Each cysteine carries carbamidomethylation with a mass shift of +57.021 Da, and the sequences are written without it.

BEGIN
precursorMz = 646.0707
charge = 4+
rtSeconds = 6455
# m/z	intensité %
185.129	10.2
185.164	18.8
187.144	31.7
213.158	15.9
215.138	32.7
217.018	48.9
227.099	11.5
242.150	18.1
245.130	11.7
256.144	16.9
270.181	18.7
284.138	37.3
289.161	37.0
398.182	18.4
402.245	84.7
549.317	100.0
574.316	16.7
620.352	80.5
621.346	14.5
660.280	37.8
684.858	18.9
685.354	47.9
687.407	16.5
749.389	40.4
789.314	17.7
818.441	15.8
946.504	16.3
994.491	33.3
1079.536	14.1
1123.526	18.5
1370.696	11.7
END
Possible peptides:
  ITPWNFDEIVDKESSAEAFINR (prob. 90%)
Modifications: none
Molecular formula: C116H173N29O38
Cleavages seen: 8 of 21
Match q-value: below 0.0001
Order not fixed by the main ion series: I1-T2, P3-K12, S14-A16, N21-R22
Explained peaks:
mz,ion
289.161,y2 +NR
402.245,y3 +I
549.317,y4 +F
620.352,y5 +A
749.389,y6 +E
994.491,y9 +SSA
1123.526,y10 +E
215.138,b2 +IT
187.144,a2
185.164,IV-CO internal
213.158,IV internal
256.144,PW-CO internal
284.138,PW internal
398.182,PWN internal
660.280,PWNFD internal
789.314,PWNFDE internal

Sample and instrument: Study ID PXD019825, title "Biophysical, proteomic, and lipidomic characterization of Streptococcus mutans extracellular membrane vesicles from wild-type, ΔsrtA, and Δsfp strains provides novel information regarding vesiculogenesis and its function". Source species: Streptococcus mutans serotype C. Sample conditions: material: cytoplasmic membrane; medium: Terleckyj defined medium; genotype: srtA deletion. Protease used: trypsin. Spectrometer: Q Exactive HF.